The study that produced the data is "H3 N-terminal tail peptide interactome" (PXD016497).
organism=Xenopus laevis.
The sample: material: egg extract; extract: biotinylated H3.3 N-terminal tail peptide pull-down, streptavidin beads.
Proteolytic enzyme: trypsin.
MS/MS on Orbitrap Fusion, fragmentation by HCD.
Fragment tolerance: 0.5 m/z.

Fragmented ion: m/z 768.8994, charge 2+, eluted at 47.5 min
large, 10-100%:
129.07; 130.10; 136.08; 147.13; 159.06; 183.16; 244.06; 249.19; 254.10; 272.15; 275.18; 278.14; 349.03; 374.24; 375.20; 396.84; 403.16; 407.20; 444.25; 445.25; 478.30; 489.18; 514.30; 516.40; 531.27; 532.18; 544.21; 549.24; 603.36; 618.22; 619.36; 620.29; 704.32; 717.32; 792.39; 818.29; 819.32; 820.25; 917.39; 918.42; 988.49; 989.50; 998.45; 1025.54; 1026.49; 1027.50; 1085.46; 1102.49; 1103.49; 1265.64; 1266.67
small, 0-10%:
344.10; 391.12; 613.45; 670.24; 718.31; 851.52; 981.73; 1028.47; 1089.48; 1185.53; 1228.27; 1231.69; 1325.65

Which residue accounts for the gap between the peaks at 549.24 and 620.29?
Observed difference: 71.05. Matching residue: alanine (A). Residue mass: 71.04.

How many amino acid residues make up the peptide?
Residues: 14.

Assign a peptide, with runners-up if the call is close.
ASLYNAVTVEDVQK (99%)

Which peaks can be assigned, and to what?
- y7, 818.29
- b3-H2O, 254.10
- Y immonium, 136.08
- y8, 917.39
- y10, 1102.49
- y7 M+1, 819.32
- y9, 988.49
- y5, 618.22
- y8 M+1, 918.42
- y1-H2O, 129.07
- y10 M+1, 1103.49
- b2, 159.06
- y4, 489.18
- y6, 717.32
- y11, 1265.64
- b3, 272.15
- y2, 275.18
- a3, 244.06
- y9 M+1, 989.50
- b5-NH3, 532.18
- y3, 374.24
- b6-NH3, 603.36
- y1, 147.13
- b5, 549.24
- b5-H2O, 531.27
- b6, 620.29
- y5 M+1, 619.36
- a4, 407.20
- y10-NH3, 1085.46
- a8, 792.39
- y6 M+1, 718.31

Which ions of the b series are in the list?
b2, b3, b5 and b6.